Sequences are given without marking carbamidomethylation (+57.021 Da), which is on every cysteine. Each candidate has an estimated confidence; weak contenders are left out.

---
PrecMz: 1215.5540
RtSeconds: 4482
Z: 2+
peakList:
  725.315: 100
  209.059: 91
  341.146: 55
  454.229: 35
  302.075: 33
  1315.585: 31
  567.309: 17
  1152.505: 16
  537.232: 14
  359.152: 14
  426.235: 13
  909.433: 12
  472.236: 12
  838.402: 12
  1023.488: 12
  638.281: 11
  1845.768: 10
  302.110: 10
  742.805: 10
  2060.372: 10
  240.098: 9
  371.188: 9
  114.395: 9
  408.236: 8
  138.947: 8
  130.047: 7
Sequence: EQTLLEENSAYENAISTCETK (prob. 0.99)
Modified residues: only the fixed ones; Mass error: +1.2 ppm; Intensity explained: 63%; Bond coverage: 11 of 20; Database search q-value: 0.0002; Residues the ladder does not order: E1-T3, E6-A10, C18-K21
Explained peaks: 240.098 b_2-H2O+, 341.146 b_3-H2O+, 359.152 b_3+, 454.229 b_4-H2O+, 472.236 b_4+, 537.232 y_4+, 567.309 b_5-H2O+, 638.281 y_5+, 725.315 y_6+, 838.402 y_7+, 909.433 y_8+, 1023.488 y_9+, 1152.505 y_10+, 1315.585 y_11+, 1845.768 y_16+

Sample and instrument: Sample from Arabidopsis thaliana. Experimental condition: strain: Columbia-0; genotype: wild type. Protease for the digest: trypsin. The instrument was Q Exactive HF, and the fragmentation method was HCD.